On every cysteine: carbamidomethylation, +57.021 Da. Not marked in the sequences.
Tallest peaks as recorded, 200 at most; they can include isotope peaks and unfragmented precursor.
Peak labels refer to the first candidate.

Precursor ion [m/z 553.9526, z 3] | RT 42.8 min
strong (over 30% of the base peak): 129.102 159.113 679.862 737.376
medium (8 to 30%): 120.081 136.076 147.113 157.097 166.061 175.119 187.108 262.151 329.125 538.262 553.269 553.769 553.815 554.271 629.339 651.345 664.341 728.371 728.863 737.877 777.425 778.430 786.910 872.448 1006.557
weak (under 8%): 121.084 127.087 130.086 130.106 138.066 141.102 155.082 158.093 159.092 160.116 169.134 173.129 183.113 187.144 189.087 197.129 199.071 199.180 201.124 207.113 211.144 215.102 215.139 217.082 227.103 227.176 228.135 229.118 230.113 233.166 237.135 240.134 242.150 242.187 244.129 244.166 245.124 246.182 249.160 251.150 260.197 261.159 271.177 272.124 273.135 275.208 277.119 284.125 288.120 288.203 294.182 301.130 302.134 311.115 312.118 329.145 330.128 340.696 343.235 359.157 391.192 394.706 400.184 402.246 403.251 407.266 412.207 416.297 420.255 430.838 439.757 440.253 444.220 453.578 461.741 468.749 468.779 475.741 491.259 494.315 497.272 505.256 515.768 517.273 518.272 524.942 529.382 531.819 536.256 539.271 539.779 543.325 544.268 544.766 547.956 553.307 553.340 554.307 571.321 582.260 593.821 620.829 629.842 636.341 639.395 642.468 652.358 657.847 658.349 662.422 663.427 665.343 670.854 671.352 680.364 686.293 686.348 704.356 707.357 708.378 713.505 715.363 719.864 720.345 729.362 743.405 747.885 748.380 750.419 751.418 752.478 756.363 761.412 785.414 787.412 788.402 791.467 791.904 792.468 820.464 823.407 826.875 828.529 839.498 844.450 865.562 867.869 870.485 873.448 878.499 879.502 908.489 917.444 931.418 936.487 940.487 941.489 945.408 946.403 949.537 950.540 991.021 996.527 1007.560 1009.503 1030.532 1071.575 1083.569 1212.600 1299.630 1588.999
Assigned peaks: 120.081: immonium F | 121.084: immonium F M+1 | 158.093: y1-NH3 | 159.113: a2 | 160.116: a2 M+1 | 175.119: y1 | 187.108: b2 | 189.087: internal DT-CO | 199.071: internal DT-H2O | 215.102: internal VD | 217.082: internal DT | 233.166: internal LF-CO | 245.124: y2-NH3 | 251.150: internal HL | 261.159: internal LF | 262.151: y2 | 277.119: internal FE | 284.125: b3-H2O | 288.120: internal DTA | 391.192: y3 | 394.706: y6++ | 444.220: internal DTAR | 453.578: y11+++ | 505.256: b9++ | 515.768: y8++ | 524.942: y13+++ | 538.262: y4 | 593.821: y9++ | 620.829: y10-NH3++ | 629.339: y10++ | 629.842: y10++ M+1 | 651.345: y5 | 670.854: y11-H2O++ | 671.352: y11-NH3++ | 679.862: y11++ | 680.364: y11++ M+1 | 728.371: y12-H2O++ | 728.863: y12-NH3++ | 729.362: y12-NH3++ M+1 | 737.376: y12++ | 737.877: y12++ M+1 | 743.405: b7 | 786.910: y13++ | 787.412: y13++ M+1 | 788.402: y6 | 844.450: a8 | 872.448: b8 | 873.448: b8 M+1 | 917.444: y7 | 1009.503: b9 | 1030.532: y8
Rank 1: SVDTARLEHLFESR
Match confidence: firm
PTMs: none
Calculated mass: 1658.8376 Da
Precursor error: -1.0 ppm
Explained intensity: 45%
Cleavages seen: 13 of 13
Source protein: FH1/FH2 domain-containing protein 1 (FHOD1, Q9Y613)
Taxon: Homo sapiens
Measured neutral mass: 1658.836 Da

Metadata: Sample from Homo sapiens. Sample conditions: clinical group: histologically normal; time: adult; material: natural killer cells; extract: basic reversed-phase peptide fractionation; method: basic reversed-phase fractionation, LTQ Orbitrap Elite; fraction: 03. Fragmentation = HCD.